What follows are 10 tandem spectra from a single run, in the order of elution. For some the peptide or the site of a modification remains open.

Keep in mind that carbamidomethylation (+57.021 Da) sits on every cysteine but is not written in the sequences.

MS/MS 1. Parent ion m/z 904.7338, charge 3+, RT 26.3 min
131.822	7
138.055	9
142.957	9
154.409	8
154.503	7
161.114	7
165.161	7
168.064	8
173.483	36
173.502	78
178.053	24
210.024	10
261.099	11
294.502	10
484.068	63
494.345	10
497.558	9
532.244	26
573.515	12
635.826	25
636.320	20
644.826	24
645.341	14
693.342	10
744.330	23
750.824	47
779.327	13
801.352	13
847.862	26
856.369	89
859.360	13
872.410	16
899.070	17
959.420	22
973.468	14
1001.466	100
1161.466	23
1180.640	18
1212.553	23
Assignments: 532.24 is y6, 744.33 is y8, 801.35 is y9, 959.42 is y11, 1161.47 is y13, 750.82 is y18²⁺, 779.33 is y19²⁺, 856.37 is y21²⁺, 872.41 is b7, 1001.47 is b8, 1212.55 is b11, 847.86 is y21-NH3²⁺, 973.47 is a8, 899.07 is precursor-NH3³⁺
Likeliest peptide: RQQQETTEPGGPGGGASDTGGPDGGGGER, probability 0.90
Monoisotopic mass: 2711.1768 Da; Error: +1.0 ppm; Intensity explained: 50%; Organism: Mus musculus; Stretches of unproven order: R1-T7, P9-G10, P12-A16, S17-D18, T19-G20, P22-D23, G24-R29

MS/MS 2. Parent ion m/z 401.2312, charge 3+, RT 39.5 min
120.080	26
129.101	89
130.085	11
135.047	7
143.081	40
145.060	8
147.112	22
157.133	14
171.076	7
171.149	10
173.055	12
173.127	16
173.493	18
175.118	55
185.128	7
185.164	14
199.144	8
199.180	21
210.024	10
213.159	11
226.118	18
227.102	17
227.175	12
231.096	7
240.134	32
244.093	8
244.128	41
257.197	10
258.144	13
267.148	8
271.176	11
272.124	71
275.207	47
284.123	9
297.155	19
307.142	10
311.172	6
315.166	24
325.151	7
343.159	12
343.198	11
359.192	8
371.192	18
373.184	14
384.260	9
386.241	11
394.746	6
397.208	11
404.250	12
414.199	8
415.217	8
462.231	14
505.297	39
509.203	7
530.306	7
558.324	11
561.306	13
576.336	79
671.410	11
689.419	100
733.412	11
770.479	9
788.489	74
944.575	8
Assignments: 147.11 is y1, 576.34 is y5, 689.42 is y6, 788.49 is y7, 394.75 is y7²⁺, 414.20 is b4, 129.10 is y1-H2O, 130.09 is y1-NH3, 258.14 is y2-H2O, 558.32 is y5-H2O, 671.41 is y6-H2O, 770.48 is y7-H2O, 271.18 is a3
Likeliest peptide: LNADVLKTAEK, probability 0.90
Monoisotopic mass: 1200.6714 Da; Error: +0.3 ppm; Intensity explained: 35%; Organism: Mus musculus; Stretches of unproven order: L1-D4, K7-E10

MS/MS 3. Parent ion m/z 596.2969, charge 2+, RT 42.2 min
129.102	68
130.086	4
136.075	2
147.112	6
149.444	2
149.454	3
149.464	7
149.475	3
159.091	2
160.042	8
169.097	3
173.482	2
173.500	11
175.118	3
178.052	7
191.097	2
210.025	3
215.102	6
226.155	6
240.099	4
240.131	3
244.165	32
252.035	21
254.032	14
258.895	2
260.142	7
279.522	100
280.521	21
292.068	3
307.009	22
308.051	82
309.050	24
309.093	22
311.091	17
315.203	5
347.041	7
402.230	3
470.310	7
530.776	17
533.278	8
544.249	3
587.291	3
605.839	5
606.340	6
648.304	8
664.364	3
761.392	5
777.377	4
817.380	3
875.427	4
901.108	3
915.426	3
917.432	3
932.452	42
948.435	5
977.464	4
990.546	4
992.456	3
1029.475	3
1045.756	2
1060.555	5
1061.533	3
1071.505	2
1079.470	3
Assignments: 147.11 is y1, 244.17 is y2, 315.20 is y3, 402.23 is y4, 533.28 is y5, 648.30 is y6, 761.39 is y7, 875.43 is y8, 932.45 is y9, 1060.56 is y10, 530.78 is y10²⁺, 260.14 is b2, 948.44 is b9, 129.10 is y1-H2O, 130.09 is y1-NH3, 226.16 is y2-H2O, 915.43 is y9-NH3, 587.29 is precursor-H2O²⁺
Likeliest peptide: MKGNLDMSAPK, probability 0.99
Monoisotopic mass: 1190.5788 Da; Error: +0.4 ppm; Intensity explained: 33%; Organism: Mus musculus; Stretches of unproven order: none

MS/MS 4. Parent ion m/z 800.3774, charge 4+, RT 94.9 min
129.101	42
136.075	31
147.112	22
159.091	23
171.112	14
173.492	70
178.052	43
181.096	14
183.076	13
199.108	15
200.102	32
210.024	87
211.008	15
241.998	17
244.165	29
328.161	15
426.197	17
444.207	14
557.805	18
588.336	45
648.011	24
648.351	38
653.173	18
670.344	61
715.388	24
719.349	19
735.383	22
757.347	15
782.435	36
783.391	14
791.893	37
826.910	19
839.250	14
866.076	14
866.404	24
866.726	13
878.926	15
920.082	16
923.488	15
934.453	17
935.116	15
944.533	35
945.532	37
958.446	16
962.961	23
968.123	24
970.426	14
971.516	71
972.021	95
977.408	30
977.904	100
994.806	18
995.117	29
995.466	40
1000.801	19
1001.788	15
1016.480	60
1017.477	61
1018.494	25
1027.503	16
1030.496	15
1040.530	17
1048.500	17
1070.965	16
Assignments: 147.11 is y1, 588.34 is y6, 719.35 is y13²⁺, 783.39 is y14²⁺, 826.91 is y15²⁺, 1070.97 is y19²⁺, 920.08 is y23³⁺, 200.10 is b2, 328.16 is b3, 129.10 is y1-H2O, 183.08 is b2-NH3, 1040.53 is b8-H2O, 136.08 is Imm-Y
Likeliest peptide: AQQLYYYKDEEDSKPQGCMYLPGSTVK, probability 0.90
Monoisotopic mass: 3197.4686 Da; Error: +3.7 ppm; Intensity explained: 16%; Organism: Mus musculus; Stretches of unproven order: A1-Q2, Y5-K8, D9-D12, P15-L21, P22-V26

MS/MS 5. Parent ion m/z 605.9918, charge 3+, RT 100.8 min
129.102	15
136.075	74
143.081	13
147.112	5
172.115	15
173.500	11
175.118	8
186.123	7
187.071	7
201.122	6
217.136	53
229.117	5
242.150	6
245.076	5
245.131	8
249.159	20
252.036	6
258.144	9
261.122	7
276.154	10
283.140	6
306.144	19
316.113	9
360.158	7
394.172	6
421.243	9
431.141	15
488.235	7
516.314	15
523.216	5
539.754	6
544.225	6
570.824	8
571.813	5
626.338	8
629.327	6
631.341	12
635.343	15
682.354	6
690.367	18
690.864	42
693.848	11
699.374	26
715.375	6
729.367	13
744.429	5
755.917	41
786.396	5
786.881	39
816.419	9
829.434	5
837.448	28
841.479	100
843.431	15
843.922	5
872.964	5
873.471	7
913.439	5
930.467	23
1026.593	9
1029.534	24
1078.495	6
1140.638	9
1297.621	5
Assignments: 175.12 is y1, 516.31 is y4, 631.34 is y5, 744.43 is y6, 841.48 is y7, 421.24 is y7²⁺, 1026.59 is y9, 1140.64 is y10, 570.82 is y10²⁺, 635.34 is y11²⁺, 699.37 is y12²⁺, 755.92 is y13²⁺, 837.45 is y14²⁺, 872.96 is y15²⁺, 143.08 is b2, 306.14 is b3, 626.34 is y11-H2O²⁺, 690.37 is y12-H2O²⁺, 690.86 is y12-NH3²⁺, 186.12 is internal-GK, 201.12 is internal-LD-CO, 229.12 is internal-LD, 242.15 is internal-LQ, 245.08 is internal-DE, 136.08 is Imm-Y, 873.47 is y15²⁺ M+1
Likeliest peptide: AAYLQENGKPLDEVLR, probability 0.99
Monoisotopic mass: 1814.9527 Da; Error: +0.5 ppm; Intensity explained: 54%; Organism: Mus musculus; Stretches of unproven order: G8-K9, E13-L15
Probably co-isolated: MLDAEDIVNTARPDEK, 3+, precursor 606.30. Ions: 147.11 is y1, 245.13 is b2, 276.15 is y2, 360.16 is b3, 488.24 is y4, 715.38 is y6, 816.42 is y7, 930.47 is y8, 1029.53 is y9

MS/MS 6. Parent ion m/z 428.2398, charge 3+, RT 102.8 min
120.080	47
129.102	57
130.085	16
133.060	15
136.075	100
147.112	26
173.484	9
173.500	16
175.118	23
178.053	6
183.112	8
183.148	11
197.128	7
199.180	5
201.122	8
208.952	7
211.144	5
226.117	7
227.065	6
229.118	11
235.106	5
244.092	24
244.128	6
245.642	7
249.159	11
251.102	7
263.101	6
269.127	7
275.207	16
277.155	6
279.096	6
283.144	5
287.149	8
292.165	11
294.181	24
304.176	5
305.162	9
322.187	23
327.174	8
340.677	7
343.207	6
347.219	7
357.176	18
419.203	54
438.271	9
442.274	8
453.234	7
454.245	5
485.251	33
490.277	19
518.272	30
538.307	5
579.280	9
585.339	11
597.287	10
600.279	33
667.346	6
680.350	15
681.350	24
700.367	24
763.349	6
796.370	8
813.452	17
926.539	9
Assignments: 147.11 is y1, 275.21 is y2, 438.27 is y3, 585.34 is y4, 700.37 is y5, 813.45 is y6, 926.54 is y7, 229.12 is b2, 357.18 is b3, 129.10 is y1-H2O, 130.09 is y1-NH3, 453.23 is b4-NH3, 681.35 is b6-NH3, 201.12 is a2, 120.08 is Imm-F, 136.08 is Imm-Y
Likeliest peptide: LDQLIDFYKK, probability 0.99
Monoisotopic mass: 1281.6969 Da; Error: +0.5 ppm; Intensity explained: 41%; Organism: Mus musculus; Stretches of unproven order: L1-D2
Probably co-isolated: FRDVYDYFR, 3+, precursor 427.54. Ions: 175.12 is y1, 304.18 is b2, 322.19 is y2, 419.20 is b3, 485.25 is y3, 518.27 is b4, 600.28 is y4

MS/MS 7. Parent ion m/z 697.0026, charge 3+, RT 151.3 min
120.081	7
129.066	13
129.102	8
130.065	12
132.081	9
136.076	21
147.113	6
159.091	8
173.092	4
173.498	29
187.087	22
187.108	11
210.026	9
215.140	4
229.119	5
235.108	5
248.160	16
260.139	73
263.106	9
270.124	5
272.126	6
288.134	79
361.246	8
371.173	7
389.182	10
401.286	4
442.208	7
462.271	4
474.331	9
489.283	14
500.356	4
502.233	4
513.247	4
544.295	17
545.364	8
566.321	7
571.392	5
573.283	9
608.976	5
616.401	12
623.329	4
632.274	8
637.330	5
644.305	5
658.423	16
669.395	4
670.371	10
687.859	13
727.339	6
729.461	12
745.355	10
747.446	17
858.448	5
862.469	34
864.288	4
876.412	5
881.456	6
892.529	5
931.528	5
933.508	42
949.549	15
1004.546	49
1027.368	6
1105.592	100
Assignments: 401.29 is y3, 500.36 is y4, 571.39 is y5, 658.42 is y6, 729.46 is y7, 892.53 is y8, 949.55 is y9, 1027.37 is b9, 931.53 is y9-H2O, 187.11 is a2, 136.08 is Imm-Y
Likeliest peptide: VDSDM[+15.9949]NDAYLGYASAVILR, probability 0.90
Monoisotopic mass: 2087.9834 Da; Error: +1.2 ppm; Intensity explained: 12%; Stretches of unproven order: V1-Y9, I17-R19
Probably co-isolated: TWTAADMAALITK, 2+, precursor 696.86. Ions: 147.11 is y1, 248.16 is y2, 288.13 is b2, 361.25 is y3, 389.18 is b3, 474.33 is y4, 545.36 is y5, 616.40 is y6, 747.45 is y7, 862.47 is y8, 933.51 is y9, 1004.55 is y10, 1105.59 is y11

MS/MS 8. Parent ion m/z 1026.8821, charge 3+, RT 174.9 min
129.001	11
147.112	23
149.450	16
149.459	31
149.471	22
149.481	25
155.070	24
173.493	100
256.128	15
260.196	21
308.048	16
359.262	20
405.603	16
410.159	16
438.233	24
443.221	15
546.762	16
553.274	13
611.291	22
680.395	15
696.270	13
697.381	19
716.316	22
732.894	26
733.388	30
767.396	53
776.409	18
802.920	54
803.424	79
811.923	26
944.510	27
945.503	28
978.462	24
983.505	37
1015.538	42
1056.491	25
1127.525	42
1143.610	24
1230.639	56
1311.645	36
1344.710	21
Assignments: 147.11 is y1, 260.20 is y2, 359.26 is y3, 944.51 is y8, 1015.54 is y9, 1143.61 is y10, 1230.64 is y11, 256.13 is b3, 983.51 is b9, 697.38 is b13²⁺, 732.89 is b14²⁺, 776.41 is b15²⁺, 811.92 is b16²⁺, 438.23 is b5-H2O, 767.40 is b15-H2O²⁺, 802.92 is b16-H2O²⁺, 803.42 is b16-NH3²⁺
Likeliest peptide: SPASIEELRPLEAASAILSQADNEQVVLK, probability 0.90
Monoisotopic mass: 3077.6245 Da; Error: +0.0 ppm; Intensity explained: 49%; Organism: Mus musculus; Stretches of unproven order: S1-A3, S4-R9, P10-A13, D22-V26

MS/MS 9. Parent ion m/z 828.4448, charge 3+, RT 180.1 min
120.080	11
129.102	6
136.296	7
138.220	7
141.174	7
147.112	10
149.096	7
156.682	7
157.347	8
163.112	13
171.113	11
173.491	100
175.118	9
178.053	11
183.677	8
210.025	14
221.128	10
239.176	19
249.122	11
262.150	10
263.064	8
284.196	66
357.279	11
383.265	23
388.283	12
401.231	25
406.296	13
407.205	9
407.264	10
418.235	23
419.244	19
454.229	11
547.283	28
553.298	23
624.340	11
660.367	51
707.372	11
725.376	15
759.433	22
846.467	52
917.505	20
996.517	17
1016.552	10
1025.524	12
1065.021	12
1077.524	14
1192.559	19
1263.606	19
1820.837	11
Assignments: 175.12 is y1, 262.15 is y2, 547.28 is y5, 660.37 is y6, 759.43 is y7, 846.47 is y8, 917.51 is y9, 1077.52 is y10, 1192.56 is y11, 1263.61 is y12, 171.11 is b2, 284.20 is b3, 383.27 is b4, 454.23 is internal-PLEN, 553.30 is internal-PLENV
Likeliest peptide: GLIVPLENVATIADCASVIEGVSR, probability 0.99
Monoisotopic mass: 2482.3101 Da; Error: +1.0 ppm; Intensity explained: 44%; Organism: Mus musculus; Stretches of unproven order: G1-L2, P5-I12, E20-V22

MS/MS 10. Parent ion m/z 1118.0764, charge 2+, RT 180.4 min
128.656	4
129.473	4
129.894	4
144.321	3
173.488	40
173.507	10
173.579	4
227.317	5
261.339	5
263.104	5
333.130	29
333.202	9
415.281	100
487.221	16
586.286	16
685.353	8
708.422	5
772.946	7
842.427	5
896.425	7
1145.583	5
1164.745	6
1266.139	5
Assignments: 896.43 is y7, 487.22 is b4, 586.29 is b5, 685.35 is b6
Likeliest peptide: [-17.0265]-QLFDVVIVQADKPNFFTDR, probability 0.60

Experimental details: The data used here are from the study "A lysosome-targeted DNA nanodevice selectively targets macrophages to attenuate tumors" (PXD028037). Sample origin: Mus musculus. Cells lysed in 4% sodium deoxycholate, reduced with DTT, alkylated with iodoacetamide, trypsin digested overnight, SDC removed by TFA precipitation, desalted on Oasis HLB µElution plate; LC-MS/MS on Orbitrap Fusion Lumos. Cleaved with trypsin. Recorded with HCD fragmentation (instrument: Orbitrap Fusion Lumos).